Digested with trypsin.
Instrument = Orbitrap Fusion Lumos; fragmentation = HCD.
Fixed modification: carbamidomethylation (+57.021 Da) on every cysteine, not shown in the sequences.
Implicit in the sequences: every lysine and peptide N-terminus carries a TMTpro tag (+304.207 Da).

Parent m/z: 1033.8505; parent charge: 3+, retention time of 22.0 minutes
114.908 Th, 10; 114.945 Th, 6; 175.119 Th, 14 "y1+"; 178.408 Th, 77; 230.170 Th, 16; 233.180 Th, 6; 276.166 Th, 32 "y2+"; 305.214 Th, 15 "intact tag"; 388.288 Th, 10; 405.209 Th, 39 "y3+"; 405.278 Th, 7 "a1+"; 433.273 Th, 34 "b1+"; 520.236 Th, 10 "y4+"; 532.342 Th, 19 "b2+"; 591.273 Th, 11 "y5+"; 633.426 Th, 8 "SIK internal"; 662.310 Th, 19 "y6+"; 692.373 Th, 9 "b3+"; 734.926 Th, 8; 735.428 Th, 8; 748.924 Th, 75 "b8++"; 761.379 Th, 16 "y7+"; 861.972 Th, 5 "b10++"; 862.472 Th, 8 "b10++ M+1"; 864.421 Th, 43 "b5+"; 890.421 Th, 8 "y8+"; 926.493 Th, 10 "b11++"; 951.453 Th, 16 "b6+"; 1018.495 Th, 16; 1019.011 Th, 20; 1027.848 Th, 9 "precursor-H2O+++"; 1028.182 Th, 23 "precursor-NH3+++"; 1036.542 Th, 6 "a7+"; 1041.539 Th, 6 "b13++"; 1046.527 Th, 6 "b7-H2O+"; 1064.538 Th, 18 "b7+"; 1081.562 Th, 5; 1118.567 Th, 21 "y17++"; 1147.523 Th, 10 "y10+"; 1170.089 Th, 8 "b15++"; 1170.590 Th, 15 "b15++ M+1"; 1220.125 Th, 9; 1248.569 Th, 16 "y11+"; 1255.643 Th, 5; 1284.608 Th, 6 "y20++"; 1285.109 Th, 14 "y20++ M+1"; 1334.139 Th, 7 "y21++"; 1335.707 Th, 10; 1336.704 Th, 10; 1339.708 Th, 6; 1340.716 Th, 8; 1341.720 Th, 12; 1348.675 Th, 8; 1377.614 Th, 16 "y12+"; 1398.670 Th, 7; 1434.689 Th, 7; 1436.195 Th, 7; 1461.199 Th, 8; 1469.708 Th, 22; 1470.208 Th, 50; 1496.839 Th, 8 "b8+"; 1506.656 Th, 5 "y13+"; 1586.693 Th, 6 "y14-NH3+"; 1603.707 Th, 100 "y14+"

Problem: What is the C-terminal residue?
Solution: That is arginine (R).

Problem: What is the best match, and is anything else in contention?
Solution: QVCGDSIKPEETEQEVAADETR
Confidence: secure, 99%

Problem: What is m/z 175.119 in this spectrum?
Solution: That peak, m/z 175.119, is y1+: the last residue (R), charge 1+.

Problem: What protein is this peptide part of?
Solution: Target of EGR1 protein 1 (TOE1, Q96GM8), residues 369 to 390.